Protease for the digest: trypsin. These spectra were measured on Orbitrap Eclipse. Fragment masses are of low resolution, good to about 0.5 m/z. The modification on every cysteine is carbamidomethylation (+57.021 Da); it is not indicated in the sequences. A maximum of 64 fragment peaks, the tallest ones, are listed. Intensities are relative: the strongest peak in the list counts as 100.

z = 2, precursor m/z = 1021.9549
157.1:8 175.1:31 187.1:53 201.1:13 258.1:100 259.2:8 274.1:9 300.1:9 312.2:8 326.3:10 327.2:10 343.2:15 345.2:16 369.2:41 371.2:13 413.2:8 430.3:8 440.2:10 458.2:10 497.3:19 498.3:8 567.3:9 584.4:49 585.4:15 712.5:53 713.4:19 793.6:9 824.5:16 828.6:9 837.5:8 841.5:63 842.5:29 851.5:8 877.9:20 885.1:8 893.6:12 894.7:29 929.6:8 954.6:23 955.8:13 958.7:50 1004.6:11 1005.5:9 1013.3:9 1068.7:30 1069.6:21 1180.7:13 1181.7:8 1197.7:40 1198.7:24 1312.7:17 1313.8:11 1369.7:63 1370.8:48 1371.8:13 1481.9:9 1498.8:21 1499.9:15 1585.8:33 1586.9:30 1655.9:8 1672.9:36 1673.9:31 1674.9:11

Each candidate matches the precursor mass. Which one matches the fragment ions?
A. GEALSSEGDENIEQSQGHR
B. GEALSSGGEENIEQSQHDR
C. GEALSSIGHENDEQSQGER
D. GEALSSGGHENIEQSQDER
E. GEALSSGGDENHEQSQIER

Option A. For the b and y ions, the match counts are 22 for A, 10 for B, 11 for C, 11 for D and 10 for E.

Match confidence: 99%
Ions assigned:
- y1, 175.1
- y2, 312.2
- y3, 369.2
- y4, 497.3
- y5, 584.4
- y6, 712.5
- y7, 841.5
- y8, 954.6
- y9, 1068.7
- y10, 1197.7
- y11, 1312.7
- y12, 1369.7
- y13, 1498.8
- y14, 1585.8
- y14^2, 793.6
- y15, 1672.9
- y16^2, 893.6
- b2, 187.1
- b3, 258.1
- b4, 371.2
- b5, 458.2
- b16, 1674.9
- y5-NH3, 567.3
- y7-NH3, 824.5
- y10-NH3, 1180.7
- y15-NH3, 1655.9
- a4, 343.2
- a5, 430.3
- p-H2O^2, 1013.3
- y4+i, 498.3
- y5+i, 585.4
- y7+i, 842.5
- y8+i, 955.8
- y9+i, 1069.6
- y10-NH3+i, 1181.7
- y10+i, 1198.7
- y11+i, 1313.8
- y12+i, 1370.8
- y13+i, 1499.9
- y14+i, 1586.9
- y15+i, 1673.9